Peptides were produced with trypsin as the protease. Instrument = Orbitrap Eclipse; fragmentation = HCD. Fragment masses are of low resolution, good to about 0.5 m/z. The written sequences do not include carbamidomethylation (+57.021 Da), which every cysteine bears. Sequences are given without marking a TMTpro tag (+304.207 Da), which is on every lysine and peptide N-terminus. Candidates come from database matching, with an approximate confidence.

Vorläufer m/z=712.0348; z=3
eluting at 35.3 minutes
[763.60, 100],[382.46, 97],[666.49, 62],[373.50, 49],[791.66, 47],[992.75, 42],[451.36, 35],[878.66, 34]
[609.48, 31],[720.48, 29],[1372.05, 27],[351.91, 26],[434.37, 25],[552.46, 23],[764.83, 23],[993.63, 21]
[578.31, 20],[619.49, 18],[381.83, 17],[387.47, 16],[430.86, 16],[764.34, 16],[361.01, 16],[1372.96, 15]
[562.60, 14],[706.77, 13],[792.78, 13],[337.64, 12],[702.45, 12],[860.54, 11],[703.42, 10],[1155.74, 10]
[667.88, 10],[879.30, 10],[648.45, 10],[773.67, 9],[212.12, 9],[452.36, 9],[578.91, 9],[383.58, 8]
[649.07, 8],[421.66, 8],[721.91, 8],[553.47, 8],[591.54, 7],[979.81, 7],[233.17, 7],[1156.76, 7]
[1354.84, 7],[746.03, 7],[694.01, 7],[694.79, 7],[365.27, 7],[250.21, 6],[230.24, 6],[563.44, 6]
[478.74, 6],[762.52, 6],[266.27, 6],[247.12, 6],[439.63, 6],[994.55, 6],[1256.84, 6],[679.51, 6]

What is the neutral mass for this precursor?
In daltons, 2133.083, from (m/z − 1.00728) × 3.

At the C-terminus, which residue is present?
It is lysine (K).

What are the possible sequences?
* EQGTASNYTDPGGTK (99%)

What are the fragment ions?
y1 451.36
y2 552.46
y3 609.48
y4 666.49
y5 763.60
y5++ 382.46
y6 878.66
y7 979.81
b1 434.37
b3 619.49
b4 720.48
b4++ 361.01
b5 791.66
b7 992.75
b8 1155.74
b8++ 578.31
y4-H2O 648.45
b4-H2O 702.45
b10-NH3 1354.84
b6-H2O or y6-H2O 860.54
y1 isotope 452.36
y2 isotope 553.47
b5 isotope 792.78
b7 isotope 993.63
b8 isotope 1156.76

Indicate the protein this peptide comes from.
AF4/FMR2 family member 4 (Aff4, Q9ESC8), residues 503 to 517.

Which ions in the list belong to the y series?
y1, y2, y3, y4, y5, y6 and y7.

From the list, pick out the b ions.
b1, b3, b4, b5, b7 and b8.